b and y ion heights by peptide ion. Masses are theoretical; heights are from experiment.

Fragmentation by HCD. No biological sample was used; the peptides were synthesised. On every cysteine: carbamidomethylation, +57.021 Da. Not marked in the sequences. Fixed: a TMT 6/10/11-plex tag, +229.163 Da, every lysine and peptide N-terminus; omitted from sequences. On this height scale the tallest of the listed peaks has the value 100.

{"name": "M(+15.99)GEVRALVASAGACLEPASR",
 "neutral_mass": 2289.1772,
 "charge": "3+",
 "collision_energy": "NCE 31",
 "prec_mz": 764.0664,
 "MZ": [175.12,262.15,377.21,409.72,430.24,445.24,501.78,551.32,559.28,563.27,586.84,665.87,672.37,694.38,729.90,809.92,832.40,864.46,866.46,903.44,930.98,957.50,960.46,1015.02,1031.49,1058.54,1118.53,1189.56,1288.63,1472.75],
 "ab": [34,3,3,9,80,8,6,11,9,29,12,14,19,13,20,19,11,100,12,14,66,31,25,6,20,11,17,25,6,8],
 "ann": ["y1","y2","b1","b5(2+)","y4","b6(2+)","b7(2+)","b8(2+)","y5","b3","b9(2+)","b11(2+)","y6","b12(2+)","b13(2+)","b14(2+)","y7","y17(2+)","b15(2+)","y8","b16(2+)","y19(2+)","y9","b18(2+)","y10","b19(2+)","y11","y12","y13","y15"]}

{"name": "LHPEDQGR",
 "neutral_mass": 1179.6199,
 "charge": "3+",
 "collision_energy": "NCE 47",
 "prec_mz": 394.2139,
 "MZ": [175.12,232.14,343.25,360.20,475.23,480.31,604.27,701.32],
 "ab": [74,19,100,86,18,18,23,8],
 "ann": ["y1","y2","b1","y3","y4","b2","y5","y6"]}

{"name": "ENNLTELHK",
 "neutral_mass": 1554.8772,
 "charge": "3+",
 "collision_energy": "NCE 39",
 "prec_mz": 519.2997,
 "MZ": [257.17,313.71,359.21,376.28,428.76,473.26,513.33,587.30,626.42,700.38,755.46,801.43,856.51,930.47,1043.56],
 "ab": [81,10,9,95,4,29,80,100,20,34,15,19,11,34,8],
 "ann": ["y2(2+)","y3(2+)","b1","y1","y5(2+)","b2","y2","b3","y3","b4","y4","b5","y5","b6","b7"]}

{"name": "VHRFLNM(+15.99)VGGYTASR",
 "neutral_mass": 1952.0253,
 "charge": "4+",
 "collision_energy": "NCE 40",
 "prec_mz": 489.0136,
 "MZ": [175.12,257.16,262.15,311.70,329.24,332.87,333.19,381.88,385.24,434.24,441.78,466.30,498.80,572.32,597.30,621.85,650.36,654.32,678.87,711.34,996.59],
 "ab": [28,3,7,6,5,11,16,4,5,25,12,1,100,15,5,2,5,12,2,19,2],
 "ann": ["y1","b4(3+)","y2","b3(2+)","b1","b6(3+)","y3","b7(3+)","b4(2+)","y4","b5(2+)","b2","b6(2+)","b7(2+)","y5","b8(2+)","b9(2+)","y6","b10(2+)","y7","b6"]}

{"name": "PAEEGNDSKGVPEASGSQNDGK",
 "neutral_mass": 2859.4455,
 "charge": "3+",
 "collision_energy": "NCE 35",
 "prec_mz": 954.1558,
 "MZ": [376.28,398.26,433.30,527.30,548.32,656.35,659.83,662.37,693.87,722.38,771.91,790.43,827.41,877.46,884.96,920.48,934.48,942.44,960.02,963.99,992.50,1021.51,1029.47,1036.02,1092.55,1103.06,1157.07,1167.58,1214.59,1232.10,1267.62,1318.64,1386.73,1417.71,1443.75,1474.73,1542.82],
 "ab": [8,12,100,19,12,12,15,15,15,50,92,8,8,8,23,12,15,50,38,8,4,19,4,4,19,8,4,8,31,4,4,85,8,4,8,8,12],
 "ann": ["y1","b2","y2","b3","y3","b4","y11(2+)","y4","b9(2+)","b10(2+)","b11(2+)","y5","b6","y6","b13(2+)","b14(2+)","y7","b7","y15(2+)","b15(2+)","b16(2+)","y8","b8","b17(2+)","y9","y18(2+)","b19(2+)","y19(2+)","b20(2+)","y20(2+)","y21(2+)","y11","b9","y12","b10","y13","b11"]}

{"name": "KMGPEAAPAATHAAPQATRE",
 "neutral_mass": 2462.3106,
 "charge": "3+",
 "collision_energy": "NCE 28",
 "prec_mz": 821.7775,
 "MZ": [388.25,490.75,501.30,536.81,541.27,572.33,576.79,656.38,660.84,691.90,696.35,701.36,731.87,742.42,772.39,810.95,843.43,846.47,881.99,980.49,1081.54,1143.66,1152.58,1320.67,1391.70,1483.83],
 "ab": [8,23,14,26,6,100,7,21,65,47,12,49,9,34,50,42,42,57,57,25,16,25,9,26,6,5],
 "ann": ["b3(2+)","y9(2+)","b5(2+)","b6(2+)","y10(2+)","b7(2+)","y11(2+)","b9(2+)","y13(2+)","b10(2+)","y14(2+)","y6","y15(2+)","b11(2+)","y7","b12(2+)","y8","b13(2+)","b14(2+)","y9","y10","b7","y11","y13","y14","b11"]}